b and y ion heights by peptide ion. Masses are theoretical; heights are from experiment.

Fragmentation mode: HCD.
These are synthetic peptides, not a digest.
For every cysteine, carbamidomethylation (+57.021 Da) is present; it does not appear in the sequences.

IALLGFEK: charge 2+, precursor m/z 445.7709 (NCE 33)
147.113 <18> <y1>
185.128 <92> <b2>
276.155 <35> <y2>
298.213 <19> <b3>
423.224 <24> <y3>
480.245 <100> <y4>
593.329 <77> <y5>
706.413 <92> <y6>
777.451 <86> <y7>

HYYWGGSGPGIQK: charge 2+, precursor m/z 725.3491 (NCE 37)
147.113 <9> <y1>
275.171 <14> <y2>
301.130 <100> <b2>
388.255 <3> <y3>
445.277 <2> <y4>
464.193 <19> <b3>
542.330 <29> <y5>
599.351 <22> <y6>
650.272 <4> <b4>
686.383 <7> <y7>
707.294 <4> <b5>
743.405 <10> <y8>
764.315 <1> <b6>
800.426 <28> <y9>
851.347 <4> <b7>
908.369 <9> <b8>
986.505 <19> <y10>
1062.443 <14> <b10>
1149.569 <21> <y11>
1175.527 <3> <b11>
1312.632 <7> <y12>

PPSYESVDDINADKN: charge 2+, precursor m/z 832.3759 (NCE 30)
133.061 <11> <y1>
261.156 <50> <y2>
282.145 <17> <b3>
376.183 <33> <y3>
447.220 <28> <y4>
561.263 <22> <y5>
574.251 <33> <b5>
661.283 <11> <b6>
674.347 <22> <y6>
760.351 <28> <b7>
783.850 <56> <y14++>
789.374 <11> <y7>
875.378 <44> <b8>
904.401 <11> <y8>
990.405 <100> <b9>
1090.501 <22> <y10>
1103.489 <28> <b10>
1217.532 <28> <b11>
1382.607 <11> <y12>
1403.596 <61> <b13>
1469.639 <11> <y13>

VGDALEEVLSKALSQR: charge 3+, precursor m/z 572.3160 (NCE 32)
157.097 <17> <b2>
175.119 <3> <y1>
272.124 <21> <b3>
303.178 <2> <y2>
343.161 <7> <b4>
351.716 <2> <y6++>
390.210 <10> <y3>
395.233 <3> <y7++>
451.775 <5> <y8++>
456.245 <2> <b5>
501.309 <9> <y9++>
503.294 <9> <y4>
565.830 <15> <y10++>
574.331 <20> <y5>
630.351 <41> <y11++>
686.893 <39> <y12++>
702.426 <10> <y6>
714.330 <5> <b7>
722.412 <28> <y13++>
770.914 <2> <b15++>
779.925 <38> <y14++>
789.458 <29> <y7>
808.436 <100> <y15++>
813.399 <1> <b8>
902.542 <22> <y8>
1001.610 <8> <y9>
1130.653 <8> <y10>
1259.695 <5> <y11>

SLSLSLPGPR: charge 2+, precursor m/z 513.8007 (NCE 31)
201.123 <34> <b2>
288.155 <15> <b3>
329.193 <2> <y3>
426.246 <50> <y4>
539.330 <13> <y5>
626.362 <58> <y6>
739.446 <21> <y7>
826.478 <100> <y8>

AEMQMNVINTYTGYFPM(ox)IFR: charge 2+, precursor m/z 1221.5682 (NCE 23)
175.119 <10> <y1>
322.187 <13> <y2>
435.271 <7> <y3>
460.186 <7> <b4>
591.227 <10> <b5>
679.360 <100> <y5>
705.269 <10> <b6>
804.338 <43> <b7>
826.428 <57> <y6>
917.422 <30> <b8>
989.491 <10> <y7>
1031.465 <10> <b9>
1046.513 <23> <y8>
1056.008 <7> <y17++>
1121.528 <7> <y18++>
1132.513 <13> <b10>
1147.560 <30> <y9>
1295.576 <7> <b11>
1310.624 <17> <y10>
1396.624 <7> <b12>
1411.672 <10> <y11>
1525.714 <23> <y12>
1616.708 <7> <b14>
1638.798 <13> <y13>
1763.777 <7> <b15>

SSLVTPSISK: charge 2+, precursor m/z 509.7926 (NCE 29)
147.113 <2> <y1>
175.071 <17> <b2>
234.145 <9> <y2>
288.155 <26> <b3>
316.684 <2> <y6++>
347.229 <4> <y3>
387.224 <5> <b4>
422.761 <2> <y8++>
434.261 <4> <y4>
488.271 <2> <b5>
531.314 <52> <y5>
632.361 <100> <y6>
731.430 <73> <y7>
844.514 <23> <y8>
931.546 <1> <y9>

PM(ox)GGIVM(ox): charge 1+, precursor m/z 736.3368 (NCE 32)
166.053 <26> <y1>
245.095 <53> <b2>
265.122 <41> <y2>
302.117 <18> <b3>
359.138 <59> <b4>
378.206 <3> <y3>
435.227 <3> <y4>
472.222 <100> <b5>
492.249 <12> <y5>
571.291 <49> <b6>
639.284 <3> <y6>

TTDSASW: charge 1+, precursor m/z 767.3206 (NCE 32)
203.103 <79> <b2>
205.097 <43> <y1>
292.129 <100> <y2>
318.130 <52> <b3>
405.162 <44> <b4>
476.199 <25> <b5>
563.231 <20> <b6>